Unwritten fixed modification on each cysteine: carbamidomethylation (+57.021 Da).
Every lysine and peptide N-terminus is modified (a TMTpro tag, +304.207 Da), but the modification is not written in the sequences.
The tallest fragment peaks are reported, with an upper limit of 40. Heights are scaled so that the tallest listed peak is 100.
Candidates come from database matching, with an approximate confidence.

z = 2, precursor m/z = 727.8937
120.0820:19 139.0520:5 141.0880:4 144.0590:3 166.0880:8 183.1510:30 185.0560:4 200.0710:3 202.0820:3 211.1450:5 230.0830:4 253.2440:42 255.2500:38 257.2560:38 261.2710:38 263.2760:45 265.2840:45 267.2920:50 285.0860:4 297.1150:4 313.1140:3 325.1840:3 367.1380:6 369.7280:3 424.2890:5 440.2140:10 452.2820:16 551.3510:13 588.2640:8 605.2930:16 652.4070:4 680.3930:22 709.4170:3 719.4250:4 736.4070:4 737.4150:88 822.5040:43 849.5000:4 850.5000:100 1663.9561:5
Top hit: FVEGLPINDF (0.99)
Mods: only the fixed ones | Molecular formula: C63[13C]7H104N12[15N]2O19 | Error: -3.4 ppm | Cleavages seen: 6 of 9 | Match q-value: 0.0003 | Organism: Cricetulus griseus | Measured neutral mass: 1453.773 Da | Order not fixed by the main ion series: P6-D9
Fragment ions: {"imm(F)": 120.0820, "y1": 166.0880, "int PIN": 325.1840, "a1": 424.2890, "int PIND": 440.2140, "b1": 452.2820, "b2": 551.3510, "y5-17": 588.2640, "y5": 605.2930, "b3": 680.3930, "a4": 709.4170, "b4": 737.4150, "a5": 822.5040, "b5": 850.5000}

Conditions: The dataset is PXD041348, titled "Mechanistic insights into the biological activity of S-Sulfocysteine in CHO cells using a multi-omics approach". The biological source of the sample is Cricetulus griseus. Enzyme used for proteolysis: trypsin. The mass spectrometer was timsTOF Pro.